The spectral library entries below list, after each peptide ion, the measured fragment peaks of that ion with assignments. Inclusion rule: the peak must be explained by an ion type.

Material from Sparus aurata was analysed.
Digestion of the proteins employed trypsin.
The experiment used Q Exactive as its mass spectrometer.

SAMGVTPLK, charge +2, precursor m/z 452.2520
70.066 : 71 (Imm-P) / 72.081 : 69 (Imm-V) / 74.060 : 10 (Imm-T) /
84.081 : 28 (Imm-K-NH3) / 86.097 : 100 (Imm-L/I) / 104.053 : 60 (Imm-M) /
129.102 : 30 (y1-H2O) / 130.086 : 16 (y1-NH3) / 131.081 : 56 (a2) /
147.112 : 31 (y1) / 159.076 : 28 (b2) / 173.128 : 10 (VT-CO internal) /
183.112 : 4 (VT-H2O internal) / 183.148 : 17 (PL-CO internal) / 189.068 : 4 (MG internal) /
201.122 : 10 (VT internal) / 211.143 : 9 (PL internal) / 258.143 : 4 (GVT internal) /
260.196 : 5 (y2) / 357.248 : 31 (y3) / 458.295 : 10 (y4) /
614.384 : 25 (y6) / 745.423 : 13 (y7)
Confidence in the match: confident, 99%

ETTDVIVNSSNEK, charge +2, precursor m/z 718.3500
102.055 : 9 (a1) / 129.102 : 12 (y1-H2O) / 130.085 : 9 (y1-NH3) /
147.112 : 16 (y1) / 202.081 : 8 (NS internal) / 203.101 : 16 (a2) /
213.086 : 29 (b2-H2O) / 217.081 : 20 (TD internal) / 231.096 : 16 (b2) /
258.143 : 8 (y2-H2O) / 314.133 : 12 (b3-H2O) / 316.149 : 15 (TDV internal) /
318.128 : 10 (TTD internal) / 390.195 : 13 (y3) / 429.159 : 60 (b4-H2O) /
447.169 : 22 (b4) / 477.228 : 16 (y4) / 518.243 : 9 (a5) /
528.227 : 30 (b5-H2O) / 546.238 : 14 (b5) / 564.260 : 26 (y5) /
641.312 : 7 (b6-H2O) / 661.276 : 9 (y6-NH3) / 678.301 : 65 (y6) /
760.343 : 7 (y7-NH3) / 777.369 : 100 (y7) / 873.432 : 9 (y8-NH3) /
890.452 : 89 (y8) / 989.520 : 20 (y9) / 1104.545 : 16 (y10) /
1105.541 : 17 (y10 isotope) / 1205.598 : 14 (y11)
Confidence in the match: confident, 99%

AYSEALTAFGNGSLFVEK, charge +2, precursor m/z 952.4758
136.075 : 100 (Imm-Y) / 147.112 : 30 (y1) / 157.133 : 13 (AL-CO internal) /
173.128 : 15 (SL-CO internal) / 185.128 : 16 (AL internal) / 201.086 : 18 (EA internal) /
201.123 : 45 (SL internal) / 207.112 : 43 (a2) / 217.081 : 39 (SE internal) /
229.118 : 24 (VE internal) / 235.107 : 32 (b2) / 258.144 : 33 (y2-H2O) /
270.108 : 21 (SEA-H2O internal) / 276.155 : 30 (y2) / 288.118 : 49 (SEA internal) /
375.224 : 26 (y3) / 433.171 : 16 (b4-H2O) / 451.181 : 14 (b4) /
504.208 : 16 (b5-H2O) / 522.219 : 19 (b5) / 522.291 : 38 (y4) /
635.376 : 13 (y5) / 779.431 : 22 (y7) / 950.493 : 65 (y9) /
1097.560 : 70 (y10) / 1168.595 : 57 (y11) / 1269.650 : 78 (y12) /
1382.733 : 26 (y13)
Confidence in the match: confident, 99%

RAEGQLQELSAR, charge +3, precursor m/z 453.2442
101.070 : 24 (Imm-Q) / 102.054 : 10 (Imm-E) / 158.090 : 7 (y1-NH3) /
175.118 : 28 (y1) / 246.154 : 7 (y2) / 316.160 : 6 (y3-NH3) /
333.186 : 32 (y3) / 343.183 : 7 (y6-H2O^2) / 357.186 : 11 (b3) /
414.207 : 17 (b4) / 446.269 : 41 (y4) / 514.269 : 20 (a5) /
525.237 : 7 (b5-NH3) / 542.265 : 100 (b5) / 557.300 : 8 (y5-H2O) /
575.311 : 60 (y5) / 627.352 : 27 (a6) / 655.347 : 23 (b6) /
686.341 : 22 (y6-NH3) / 703.366 : 18 (y6) / 783.406 : 6 (b7) /
816.450 : 5 (y7)
Confidence in the match: confident, 99%